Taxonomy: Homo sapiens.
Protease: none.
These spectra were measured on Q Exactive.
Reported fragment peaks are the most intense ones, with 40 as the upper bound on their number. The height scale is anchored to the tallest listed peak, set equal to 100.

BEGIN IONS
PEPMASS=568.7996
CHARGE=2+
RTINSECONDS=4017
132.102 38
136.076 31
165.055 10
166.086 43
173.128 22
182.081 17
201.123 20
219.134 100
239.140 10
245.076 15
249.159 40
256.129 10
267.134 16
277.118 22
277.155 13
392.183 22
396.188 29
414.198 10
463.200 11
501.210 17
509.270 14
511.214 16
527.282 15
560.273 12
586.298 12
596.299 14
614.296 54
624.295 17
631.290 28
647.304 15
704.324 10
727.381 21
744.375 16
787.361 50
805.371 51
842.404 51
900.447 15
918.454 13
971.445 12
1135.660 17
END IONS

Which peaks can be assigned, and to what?
132.10 y1 +L | 219.13 y2 +S | 277.16 b2 +LY | 392.18 b3 +D | 560.27 b5 +PA | 647.30 b6 +S | 704.32 b7 +G | 805.37 b8 +T | 918.45 b9 +I | 201.12 y2-H2O | 787.36 b8-H2O | 900.45 b9-H2O | 249.16 a2 | 256.13 int. PAS | 414.20 int. PASGT | 527.28 int. PASGTI | 136.08 Y immonium

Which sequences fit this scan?
1. LYDPASGTISL (99%)

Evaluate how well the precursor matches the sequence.
Calculated m/z: 568.7953; error: +7.5 ppm.